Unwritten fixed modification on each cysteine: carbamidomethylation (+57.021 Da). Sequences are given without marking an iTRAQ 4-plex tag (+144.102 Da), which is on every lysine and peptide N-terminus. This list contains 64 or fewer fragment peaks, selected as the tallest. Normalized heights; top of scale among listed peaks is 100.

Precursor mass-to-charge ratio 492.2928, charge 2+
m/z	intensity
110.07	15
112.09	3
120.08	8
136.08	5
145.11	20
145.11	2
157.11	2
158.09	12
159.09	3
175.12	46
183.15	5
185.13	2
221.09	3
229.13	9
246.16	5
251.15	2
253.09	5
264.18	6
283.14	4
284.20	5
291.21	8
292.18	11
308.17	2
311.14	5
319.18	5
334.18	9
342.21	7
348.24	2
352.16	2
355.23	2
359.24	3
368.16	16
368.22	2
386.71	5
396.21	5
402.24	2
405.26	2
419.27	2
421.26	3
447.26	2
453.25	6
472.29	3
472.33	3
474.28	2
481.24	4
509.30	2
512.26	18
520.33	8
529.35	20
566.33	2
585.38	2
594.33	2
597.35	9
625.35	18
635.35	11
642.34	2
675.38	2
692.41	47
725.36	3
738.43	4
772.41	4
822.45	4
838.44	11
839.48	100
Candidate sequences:
1) FYGLLAR: firm
Molecular formula: C45[13C]3H74N11[15N]O10
Calculated monoisotopic mass: 982.5722 Da
Precursor mass error: -1.2 ppm
Bonds covered: 6 of 6
Organism: Mus musculus
Order taken from the database: none
Peak identities:
112.09: imm(R-NH3)
120.08: imm(F)
136.08: imm(Y)
145.11: tag ion
157.11: y1-H2O
158.09: y1-NH3
175.12: y1
185.13: LA internal
221.09: YG internal
229.13: y2-NH3
246.16: y2
264.18: a1
284.20: GLL internal
292.18: b1
334.18: YGL internal
342.21: y3-NH3
355.23: GLLA internal
359.24: y3
447.26: YGLL internal
472.33: y4
512.26: b3
529.35: y5
597.35: a4
625.35: b4
675.38: y6-NH3
692.41: y6
738.43: b5

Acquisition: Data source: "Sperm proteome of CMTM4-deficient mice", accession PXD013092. The sample derives from Mus musculus. Sample details: material: sperm; itraq mix: Cmtm4 knockout and wild type. For digestion, trypsin was used. Instrument used: Q Exactive.